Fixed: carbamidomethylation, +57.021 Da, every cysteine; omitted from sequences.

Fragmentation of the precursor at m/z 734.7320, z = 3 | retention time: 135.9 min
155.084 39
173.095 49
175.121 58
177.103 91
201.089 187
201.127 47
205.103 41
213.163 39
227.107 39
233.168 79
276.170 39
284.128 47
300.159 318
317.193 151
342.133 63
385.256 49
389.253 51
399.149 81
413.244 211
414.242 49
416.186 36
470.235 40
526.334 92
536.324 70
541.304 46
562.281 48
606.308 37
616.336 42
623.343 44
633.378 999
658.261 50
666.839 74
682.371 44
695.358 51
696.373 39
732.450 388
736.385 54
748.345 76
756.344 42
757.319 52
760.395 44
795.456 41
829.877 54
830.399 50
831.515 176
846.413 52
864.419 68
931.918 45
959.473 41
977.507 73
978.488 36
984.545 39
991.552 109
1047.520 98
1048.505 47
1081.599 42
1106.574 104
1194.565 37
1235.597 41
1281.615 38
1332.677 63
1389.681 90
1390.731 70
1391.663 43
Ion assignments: GP internal at 155.084, a2 at 173.095, y1 at 175.121, b2 at 201.089, IS internal at 201.127, VL internal at 213.163, PE internal at 227.107, y2 at 276.170, GPE internal at 284.128, b3 at 300.159, y5^2 at 317.193, PED internal at 342.133, y3 at 389.253, b4 at 413.244, b5 at 526.334, y4 at 536.324, y5 at 633.378, y11^2 at 666.839, y12^2 at 695.358, y6 at 732.450, y7 at 831.515, y8 at 991.552, y9 at 1106.574, y11 at 1332.677
Match: AEVLISTVGPEDCVVPFLTR - 99%
PTMs: only the fixed ones
Formula: C98H160N24O31S
Calculated mass: 2201.1402 Da
Mass error: +15.4 ppm
Neutral mass: 2201.174 Da

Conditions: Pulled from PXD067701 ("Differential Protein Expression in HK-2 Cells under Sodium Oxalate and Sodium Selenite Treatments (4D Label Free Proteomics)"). Species: Homo sapiens. The sample: strain: HK-2; material: cells. Cleavage enzyme: trypsin. Fragmentation: HCD; instrument: Q Exactive.